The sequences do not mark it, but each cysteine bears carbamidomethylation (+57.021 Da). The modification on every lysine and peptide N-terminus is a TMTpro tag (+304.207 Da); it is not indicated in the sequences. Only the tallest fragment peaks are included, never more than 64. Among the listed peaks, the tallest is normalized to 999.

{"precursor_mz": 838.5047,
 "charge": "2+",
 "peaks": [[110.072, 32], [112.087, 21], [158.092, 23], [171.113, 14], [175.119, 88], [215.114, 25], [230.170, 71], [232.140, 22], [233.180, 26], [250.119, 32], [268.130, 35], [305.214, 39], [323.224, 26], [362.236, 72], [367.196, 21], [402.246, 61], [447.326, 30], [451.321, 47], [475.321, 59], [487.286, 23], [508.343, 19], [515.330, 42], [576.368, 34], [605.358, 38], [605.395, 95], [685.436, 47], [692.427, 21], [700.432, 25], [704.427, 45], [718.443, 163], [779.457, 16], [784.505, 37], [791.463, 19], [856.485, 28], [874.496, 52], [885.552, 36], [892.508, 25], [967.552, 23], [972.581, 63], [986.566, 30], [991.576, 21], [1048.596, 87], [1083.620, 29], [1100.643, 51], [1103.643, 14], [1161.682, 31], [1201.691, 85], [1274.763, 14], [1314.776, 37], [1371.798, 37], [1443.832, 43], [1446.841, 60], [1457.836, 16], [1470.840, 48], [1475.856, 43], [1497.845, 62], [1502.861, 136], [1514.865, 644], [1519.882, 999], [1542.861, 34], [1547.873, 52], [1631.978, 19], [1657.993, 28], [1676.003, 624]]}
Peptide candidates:
1. GLTQSTVGIIGLGR: almost certain
Calculated monoisotopic mass: 1674.9953 Da | Mass error: -0.3 ppm | Organism: Homo sapiens | Specificity: one end was not made by the enzyme | Order not fixed by the main ion series: G11-L12
Assignments:
112.087: Imm-R-NH3
158.092: y1-NH3
175.119: y1
215.114: y2-NH3
232.140: y2
305.214: cleaved tag
362.236: b1
402.246: y4
447.326: a2
475.321: b2
515.330: y5
576.368: b3
685.436: y7
704.427: b4
784.505: y8
791.463: b5
874.496: b6-H2O
885.552: y9
892.508: b6
972.581: y10
991.576: b7
1048.596: b8
1083.620: y11-NH3
1100.643: y11
1161.682: b9
1201.691: y12
1274.763: b10
1314.776: y13
1676.003: parent

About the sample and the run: The sample was prepared from Homo sapiens. Digestion of the proteins employed trypsin. Tandem mass spectra were obtained on Q Exactive HF-X. Fragment m/z values are singly charged equivalents where a charge could be assigned, and as recorded otherwise.